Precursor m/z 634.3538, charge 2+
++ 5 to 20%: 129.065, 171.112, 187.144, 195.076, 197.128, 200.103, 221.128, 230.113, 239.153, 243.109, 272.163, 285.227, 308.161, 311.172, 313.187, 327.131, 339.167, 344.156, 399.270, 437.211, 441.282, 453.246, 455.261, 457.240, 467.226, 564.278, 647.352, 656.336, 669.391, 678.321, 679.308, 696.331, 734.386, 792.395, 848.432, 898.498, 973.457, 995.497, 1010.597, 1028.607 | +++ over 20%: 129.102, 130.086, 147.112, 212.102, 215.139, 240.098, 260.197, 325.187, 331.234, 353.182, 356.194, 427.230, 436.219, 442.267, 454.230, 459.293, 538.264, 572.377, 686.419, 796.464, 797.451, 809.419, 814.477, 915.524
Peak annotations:
y_1 +K 147.11
y_2 +L 260.20
y_3 +A 331.23
y_4 +Q 459.29
y_5 +I 572.38
y_6 +N 686.42
y_7 +Q 814.48
y_8 +T 915.52
y_9 +L 1028.61
b_2 +[Gln->pyro-Glu]-QQ 240.10
b_3 +L 353.18
b_4 +T 454.23
b_6 +QN 696.33
b_7 +I 809.42
y_1-H2O 129.10
y_1-NH3 130.09
y_4-H2O 441.28
y_4-NH3 442.27
y_6-NH3 669.39
y_7-NH3 797.45
y_8-NH3 898.50
y_9-H2O 1010.60
b_4-H2O 436.22
b_5-H2O 564.28
b_6-H2O 678.32
b_6-NH3 679.31
b_7-NH3 792.40
a_2 212.10
a_3 325.19
internal LT-CO 187.14
internal LT-H2O 197.13
internal QA 200.10
internal LT 215.14
internal TQ 230.11
internal QN 243.11
internal IQA 313.19
internal TQN 344.16
internal QNI 356.19
internal NIQA 427.23
internal LTQN 457.24
First choice: [Gln->pyro-Glu]-QQLTQNIQALK (confidence 99%)
Modified residues: cyclisation to pyroglutamate on the N-terminus
Elemental formula: C55H94N16O18
Calculated monoisotopic mass: 1266.6932 Da
Bonds covered: 9 of 10
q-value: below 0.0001
Protein match: Uncharacterized protein (g.16850, A0A1B6FCE2)
Protein positions: 62-72
Probably co-isolated: GLTFNSGGLC[Carbamidomethyl]LK/2 at m/z 633.83, with b_2 171.11, b_3 272.16, y_6 647.35, y_7 734.39, y_8 848.43, y_9 995.50

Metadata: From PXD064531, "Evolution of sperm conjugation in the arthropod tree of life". Conditions of this sample: organism: Cuerna striata; material: spermatostyles (pooled from several males); extract: SDS-PAGE gel slice, in-gel tryptic digest; fraction: gel slice 4. Digestion: trypsin. Measurements were performed with Orbitrap Fusion Lumos as the instrument.